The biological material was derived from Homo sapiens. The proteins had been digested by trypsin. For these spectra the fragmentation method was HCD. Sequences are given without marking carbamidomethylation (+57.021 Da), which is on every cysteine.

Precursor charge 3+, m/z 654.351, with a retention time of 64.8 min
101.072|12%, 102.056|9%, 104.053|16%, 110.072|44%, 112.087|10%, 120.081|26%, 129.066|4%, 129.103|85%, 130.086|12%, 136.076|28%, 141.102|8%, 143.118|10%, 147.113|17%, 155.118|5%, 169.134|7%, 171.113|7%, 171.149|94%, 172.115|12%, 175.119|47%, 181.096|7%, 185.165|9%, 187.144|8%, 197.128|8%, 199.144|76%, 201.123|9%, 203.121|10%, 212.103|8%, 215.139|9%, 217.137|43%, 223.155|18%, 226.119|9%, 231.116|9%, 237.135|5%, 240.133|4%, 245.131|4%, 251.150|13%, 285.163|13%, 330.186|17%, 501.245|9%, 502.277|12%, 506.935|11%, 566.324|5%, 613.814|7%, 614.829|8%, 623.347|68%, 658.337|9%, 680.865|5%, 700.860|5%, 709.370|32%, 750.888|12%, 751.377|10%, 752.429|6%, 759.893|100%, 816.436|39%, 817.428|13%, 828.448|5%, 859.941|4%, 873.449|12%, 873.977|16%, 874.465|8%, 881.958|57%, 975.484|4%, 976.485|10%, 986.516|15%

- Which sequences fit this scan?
  1) VVMITGDNKGTAVAICRR (99%)

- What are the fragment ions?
  y14++ at 759.893 | a2 at 171.149 | b2 at 199.144 | y11++ at 623.347 | y16++ at 881.958 | y1 at 175.119 | MI-CO internal at 217.137 | y15++ at 816.436 | y13++ at 709.370 | b3 at 330.186 | immonium M at 104.053 | y9-NH3 at 986.516 | y9++ at 502.277 | y16-NH3++ at 873.449 | y14-H2O++ at 750.888 | VM-CO internal at 203.121 | immonium R-NH3 at 112.087 | y14-NH3++ at 751.377 | AV-CO internal at 143.118 | IT internal at 215.139 | VM internal at 231.116 | IT-H2O internal at 197.128 | IT-CO internal at 187.144 | y11-NH3++ at 614.829 | AV internal at 171.113 | y7-NH3 at 828.448 | y10++ at 566.324 | y13-NH3++ at 700.860 | y12++ at 680.865 | MI internal at 245.131

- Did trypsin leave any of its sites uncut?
  The peptide has 2, after K9 and R17.

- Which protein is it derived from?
  Sarcoplasmic/endoplasmic reticulum calcium ATPase 3 (ATP2A3, Q93084), residues 621 to 638.

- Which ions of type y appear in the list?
  y1, y9, y10, y11, y12, y13, y14, y15 and y16.

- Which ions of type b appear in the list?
  b2 and b3.